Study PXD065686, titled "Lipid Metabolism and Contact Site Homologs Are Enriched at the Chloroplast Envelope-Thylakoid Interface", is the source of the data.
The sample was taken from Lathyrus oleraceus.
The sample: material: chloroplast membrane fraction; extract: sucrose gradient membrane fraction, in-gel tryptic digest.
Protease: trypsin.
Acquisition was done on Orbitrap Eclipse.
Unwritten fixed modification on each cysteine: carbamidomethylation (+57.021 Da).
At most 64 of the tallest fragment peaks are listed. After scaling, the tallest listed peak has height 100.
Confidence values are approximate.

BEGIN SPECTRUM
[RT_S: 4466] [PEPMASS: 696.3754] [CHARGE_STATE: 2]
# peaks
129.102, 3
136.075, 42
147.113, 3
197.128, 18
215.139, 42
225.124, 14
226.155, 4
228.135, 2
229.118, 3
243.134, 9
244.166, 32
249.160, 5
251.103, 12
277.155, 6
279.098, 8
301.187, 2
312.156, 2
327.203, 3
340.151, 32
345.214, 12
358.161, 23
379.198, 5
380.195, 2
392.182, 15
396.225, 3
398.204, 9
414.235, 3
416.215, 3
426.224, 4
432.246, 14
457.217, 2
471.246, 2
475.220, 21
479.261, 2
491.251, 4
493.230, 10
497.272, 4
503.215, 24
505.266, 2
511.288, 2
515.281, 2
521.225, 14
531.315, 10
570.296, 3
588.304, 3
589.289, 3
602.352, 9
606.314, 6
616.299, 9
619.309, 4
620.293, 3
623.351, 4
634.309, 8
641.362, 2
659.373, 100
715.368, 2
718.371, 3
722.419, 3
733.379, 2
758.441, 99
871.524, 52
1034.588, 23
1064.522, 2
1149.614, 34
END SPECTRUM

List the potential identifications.
ELDYLVGAVSTPK (near certain)

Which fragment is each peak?
y1-H2O 129.102, immonium Y 136.075, y1 147.113, a2 215.139, b2-H2O 225.124, y2-H2O 226.155, int. VGA 228.135, int. LD 229.118, b2 243.134, y2 244.166, int. YL-CO 249.160, int. DY-CO 251.103, int. YL 277.155, int. DY 279.098, y3-H2O 327.203, b3-H2O 340.151, y3 345.214, b3 358.161, int. LDY 392.182, y4-H2O 414.235, y4 432.246, int. DYLV 491.251, a4 493.230, b4-H2O 503.215, int. LDYL 505.266, b4 521.225, y5 531.315, y6 602.352, a5 606.314, b5-H2O 616.299, b5 634.309, y7-H2O 641.362, y7 659.373, b6-H2O 715.368, b6 733.379, y8 758.441, y9 871.524, y10 1034.588, y11 1149.614

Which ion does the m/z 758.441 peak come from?
The ion y8 gives the peak at m/z 758.441; it corresponds to the last 8 residues (VGAVSTPK), charge 1+.

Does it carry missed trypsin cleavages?
No missed sites.

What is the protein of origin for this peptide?
Phosphoglycerate kinase (KIW84_010283, A0A9D5B9J8, Pisum sativum), residues 253 to 265.